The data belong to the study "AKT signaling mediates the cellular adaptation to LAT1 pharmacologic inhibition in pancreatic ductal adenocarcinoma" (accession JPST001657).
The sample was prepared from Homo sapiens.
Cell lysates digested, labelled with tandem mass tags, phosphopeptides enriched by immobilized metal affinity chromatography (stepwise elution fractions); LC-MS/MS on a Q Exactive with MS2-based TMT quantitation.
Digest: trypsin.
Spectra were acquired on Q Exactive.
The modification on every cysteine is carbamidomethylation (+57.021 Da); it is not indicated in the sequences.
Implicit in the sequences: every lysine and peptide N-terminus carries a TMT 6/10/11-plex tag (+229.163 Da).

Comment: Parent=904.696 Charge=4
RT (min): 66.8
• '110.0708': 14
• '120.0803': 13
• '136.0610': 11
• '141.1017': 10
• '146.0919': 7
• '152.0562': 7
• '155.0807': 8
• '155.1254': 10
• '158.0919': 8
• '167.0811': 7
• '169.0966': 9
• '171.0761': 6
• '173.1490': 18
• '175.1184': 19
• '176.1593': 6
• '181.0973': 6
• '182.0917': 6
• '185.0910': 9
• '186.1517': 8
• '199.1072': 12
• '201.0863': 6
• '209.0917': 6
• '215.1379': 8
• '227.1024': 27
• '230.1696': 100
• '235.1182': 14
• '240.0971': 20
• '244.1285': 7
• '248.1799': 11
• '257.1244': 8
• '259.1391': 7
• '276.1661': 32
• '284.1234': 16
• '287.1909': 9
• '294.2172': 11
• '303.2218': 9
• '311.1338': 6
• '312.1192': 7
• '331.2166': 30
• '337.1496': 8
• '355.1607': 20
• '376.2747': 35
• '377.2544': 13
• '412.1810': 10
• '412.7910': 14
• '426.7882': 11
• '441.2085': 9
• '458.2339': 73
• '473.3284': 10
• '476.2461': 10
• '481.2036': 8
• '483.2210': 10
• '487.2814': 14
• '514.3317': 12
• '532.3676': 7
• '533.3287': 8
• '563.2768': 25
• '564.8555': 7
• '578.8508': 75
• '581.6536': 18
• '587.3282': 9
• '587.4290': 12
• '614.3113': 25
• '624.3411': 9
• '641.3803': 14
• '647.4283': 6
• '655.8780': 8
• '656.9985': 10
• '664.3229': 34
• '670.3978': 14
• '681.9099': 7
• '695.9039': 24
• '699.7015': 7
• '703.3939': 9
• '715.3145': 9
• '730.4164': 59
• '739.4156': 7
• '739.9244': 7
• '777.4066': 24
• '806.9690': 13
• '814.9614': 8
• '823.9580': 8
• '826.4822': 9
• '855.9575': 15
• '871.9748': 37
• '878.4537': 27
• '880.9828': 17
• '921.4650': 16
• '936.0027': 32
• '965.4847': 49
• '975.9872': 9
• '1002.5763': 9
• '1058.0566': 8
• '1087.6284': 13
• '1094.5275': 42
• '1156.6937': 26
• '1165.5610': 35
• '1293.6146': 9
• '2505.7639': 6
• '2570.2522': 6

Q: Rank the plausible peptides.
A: TPLEKEPHS(+79.97)PADQPEQQAESTLTSAETR
How sure: 99%

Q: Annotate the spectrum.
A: H immonium = 110.07; int PA-CO = 141.10; y1-NH3 = 158.09; int PA = 169.10; y1 = 175.12; int EP-CO = 199.11; int AE = 201.09; int EP-H2O = 209.09; int TL = 215.14; int EP = 227.10; intact tag = 230.17; int PH = 235.12; int QQ = 257.12; y2-NH3 = 259.14; y2 = 276.17; int PAD = 284.12; a1 = 303.22; b1 = 331.22; int QPE-H2O = 337.15; int QPE = 355.16; int PADQ = 412.18; y4-H2O = 458.23; y4 = 476.25; int QPEQ = 483.22; b5 2+ = 514.33; y5 = 563.28; b6 2+ = 578.85; b12 3+ = 614.31; b13 3+ = 657.00; y6 = 664.32; b4 = 670.40; b8 2+ = 695.90; b9-H3PO4 2+ = 730.42; y7 = 777.41; int PLEKE = 826.48; b12-H3PO4 2+ = 871.97; y8 = 878.45; b13-H3PO4 2+ = 936.00; y9 = 965.48; b13-H2O 2+ = 975.99; y10 = 1094.53; b6 = 1156.69; y11 = 1165.56; y12 = 1293.61

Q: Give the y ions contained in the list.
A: y1, y2, y4, y5, y6, y7, y8, y9, y10, y11 and y12.

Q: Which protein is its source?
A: Zinc finger protein 106 (ZNF106, Q9H2Y7), residues 1320 to 1347.